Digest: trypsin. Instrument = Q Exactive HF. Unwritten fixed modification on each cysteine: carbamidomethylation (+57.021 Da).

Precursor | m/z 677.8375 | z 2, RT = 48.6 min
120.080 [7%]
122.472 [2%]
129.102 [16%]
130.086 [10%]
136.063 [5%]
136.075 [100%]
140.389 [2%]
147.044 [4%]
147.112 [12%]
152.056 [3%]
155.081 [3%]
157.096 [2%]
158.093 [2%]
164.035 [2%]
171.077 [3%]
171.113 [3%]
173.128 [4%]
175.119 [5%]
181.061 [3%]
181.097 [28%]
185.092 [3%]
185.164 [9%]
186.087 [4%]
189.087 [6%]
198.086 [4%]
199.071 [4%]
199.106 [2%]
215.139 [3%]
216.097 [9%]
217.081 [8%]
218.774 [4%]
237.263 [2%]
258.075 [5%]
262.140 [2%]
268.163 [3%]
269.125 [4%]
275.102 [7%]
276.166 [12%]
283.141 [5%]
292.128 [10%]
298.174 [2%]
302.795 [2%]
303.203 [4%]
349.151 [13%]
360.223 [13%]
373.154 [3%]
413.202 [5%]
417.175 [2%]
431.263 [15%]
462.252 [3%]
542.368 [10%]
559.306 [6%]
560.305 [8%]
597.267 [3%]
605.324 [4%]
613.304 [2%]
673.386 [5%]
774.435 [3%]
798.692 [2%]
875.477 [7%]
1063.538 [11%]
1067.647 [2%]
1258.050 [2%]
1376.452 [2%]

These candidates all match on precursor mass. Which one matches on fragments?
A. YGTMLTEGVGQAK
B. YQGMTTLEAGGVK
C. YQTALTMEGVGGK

B, YQGMTTLEAGGVK.

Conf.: 0.99
Fragment annotation: y1-H2O (129.102) | y1-NH3 (130.086) | Imm-Y (136.075) | y1 (147.112) | internal GV (157.096) | internal QG-CO (158.093) | internal QG (186.087) | internal TL (215.139) | b2-NH3 (275.102) | b2 (292.128) | y3 (303.203) | b3 (349.151) | y4 (360.223) | y5 (431.263) | y6 (560.305) | y7 (673.386) | y8 (774.435) | y9 (875.477) | y11 (1063.538)